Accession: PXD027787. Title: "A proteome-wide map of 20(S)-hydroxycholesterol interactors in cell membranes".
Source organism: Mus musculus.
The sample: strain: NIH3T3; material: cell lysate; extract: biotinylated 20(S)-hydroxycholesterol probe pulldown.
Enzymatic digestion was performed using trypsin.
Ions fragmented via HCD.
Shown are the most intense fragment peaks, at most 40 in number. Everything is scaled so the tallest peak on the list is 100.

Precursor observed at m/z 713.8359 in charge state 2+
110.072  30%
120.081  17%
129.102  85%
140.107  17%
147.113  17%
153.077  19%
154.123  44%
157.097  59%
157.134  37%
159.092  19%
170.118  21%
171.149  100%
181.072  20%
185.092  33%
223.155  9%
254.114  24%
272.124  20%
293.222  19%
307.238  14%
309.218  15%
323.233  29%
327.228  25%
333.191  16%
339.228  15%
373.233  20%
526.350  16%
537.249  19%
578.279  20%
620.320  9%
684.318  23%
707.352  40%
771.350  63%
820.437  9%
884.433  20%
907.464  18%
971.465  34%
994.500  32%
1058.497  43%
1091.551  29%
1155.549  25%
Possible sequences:
#1 [Carbamyl]-IDPSSLSFGM[Oxidation]WK, probability 0.85
Modifications: carbamylation on the N-terminus and oxidation on M10
Calculated monoisotopic mass: 1425.6599 Da
Intensity explained: 60%
Bonds covered: 10 of 11
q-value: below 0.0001
Protein: Scavenger receptor class B member 1 (Scarb1, Q61009)
Protein positions: 46-57
Taxon: Mus musculus
Precursor neutral mass: 1425.657 Da
Marked peaks: a1 129.10; y6 771.35; b1 157.10; y9 1058.50; y6-CH4SO 707.35; y8 971.47; PS internal 185.09; y9-CH4SO 994.50; y10-CH4SO 1091.55; y10 1155.55; b2-H2O 254.11; y5 684.32; y7 884.43; b2 272.12; y10^2+ 578.28; immonium W 159.09; y4 537.25; y8-CH4SO 907.46; y1 147.11; immonium F 120.08; y2 333.19; y7-CH4SO 820.44; y5-CH4SO 620.32